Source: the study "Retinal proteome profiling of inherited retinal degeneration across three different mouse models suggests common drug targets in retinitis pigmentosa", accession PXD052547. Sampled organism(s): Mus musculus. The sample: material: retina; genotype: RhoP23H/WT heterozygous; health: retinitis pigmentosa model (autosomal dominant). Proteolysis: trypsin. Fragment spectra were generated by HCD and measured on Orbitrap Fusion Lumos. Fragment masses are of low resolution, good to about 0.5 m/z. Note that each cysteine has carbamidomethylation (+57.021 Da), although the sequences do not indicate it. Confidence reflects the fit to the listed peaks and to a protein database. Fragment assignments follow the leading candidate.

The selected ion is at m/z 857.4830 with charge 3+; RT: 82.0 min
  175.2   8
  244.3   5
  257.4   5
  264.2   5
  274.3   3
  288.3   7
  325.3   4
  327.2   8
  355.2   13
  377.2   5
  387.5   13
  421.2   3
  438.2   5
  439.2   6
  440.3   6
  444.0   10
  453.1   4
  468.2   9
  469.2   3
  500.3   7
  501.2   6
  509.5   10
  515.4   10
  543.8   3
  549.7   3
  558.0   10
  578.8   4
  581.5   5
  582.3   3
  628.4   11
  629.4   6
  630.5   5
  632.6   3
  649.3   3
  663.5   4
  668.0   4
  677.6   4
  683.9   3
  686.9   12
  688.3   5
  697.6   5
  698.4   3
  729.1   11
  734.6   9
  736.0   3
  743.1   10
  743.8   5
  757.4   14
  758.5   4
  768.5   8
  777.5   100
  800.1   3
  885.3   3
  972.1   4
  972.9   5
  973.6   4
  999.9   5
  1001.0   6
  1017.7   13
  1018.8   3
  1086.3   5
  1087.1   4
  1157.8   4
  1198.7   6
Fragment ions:
- 175.2: y1+
- 288.3: y2+
- 387.5: y3+
- 515.4: y4+
- 628.4: y5+
- 757.4: y6+
- 729.1: y12++
- 777.5: y13++
- 1157.8: y20++
- 257.4: b2+
- 1017.7: b9+
- 509.5: b9++
- 558.0: b10++
- 743.1: b13++
- 972.1: b17++
- 444.0: y7++ or b8-H2O++
- 629.4: y5+ isotope
- 758.5: y6+ isotope
- 1018.8: b9+ isotope
Interpretation: QQLNIHGLLPPCIISQ[Deamidated]ELQVLR (likely); alternatively QQLNIHGLLPPCIISQELQVLR via the M+1 peak (unlikely)
Measured neutral mass: 2569.427 Da